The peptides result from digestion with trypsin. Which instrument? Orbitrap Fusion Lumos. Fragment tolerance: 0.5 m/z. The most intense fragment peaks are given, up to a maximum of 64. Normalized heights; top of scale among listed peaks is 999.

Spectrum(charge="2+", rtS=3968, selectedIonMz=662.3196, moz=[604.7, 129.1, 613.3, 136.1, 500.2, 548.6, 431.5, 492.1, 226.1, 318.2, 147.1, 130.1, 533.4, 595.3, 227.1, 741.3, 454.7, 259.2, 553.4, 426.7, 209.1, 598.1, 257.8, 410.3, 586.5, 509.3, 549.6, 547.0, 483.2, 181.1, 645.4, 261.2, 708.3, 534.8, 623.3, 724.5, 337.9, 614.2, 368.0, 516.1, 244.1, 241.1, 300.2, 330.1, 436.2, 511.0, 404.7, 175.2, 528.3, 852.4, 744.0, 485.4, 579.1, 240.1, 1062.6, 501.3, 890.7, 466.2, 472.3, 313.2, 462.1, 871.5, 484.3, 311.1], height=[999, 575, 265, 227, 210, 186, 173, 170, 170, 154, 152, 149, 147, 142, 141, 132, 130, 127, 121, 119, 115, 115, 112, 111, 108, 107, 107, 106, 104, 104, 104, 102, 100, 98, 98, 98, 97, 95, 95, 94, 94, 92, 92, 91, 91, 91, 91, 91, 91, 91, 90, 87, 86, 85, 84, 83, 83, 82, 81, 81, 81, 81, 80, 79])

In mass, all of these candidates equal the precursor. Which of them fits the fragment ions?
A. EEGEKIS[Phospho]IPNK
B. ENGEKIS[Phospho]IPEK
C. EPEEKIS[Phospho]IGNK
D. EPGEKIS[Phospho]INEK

Answer C: EPEEKIS[Phospho]IGNK. Looking at matched b and y ions, we get 7 for A, 3 for B, 10 for C and 4 for D.

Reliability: firm
Peaks accounted for: y1 +K = 147.1, y2 +N = 261.2, y3 +G = 318.2, b2 +EP = 227.1, y1-H2O = 129.1, y2-NH3 = 244.1, b2-H2O = 209.1, b5-H2O = 595.3, b6-H2O = 708.3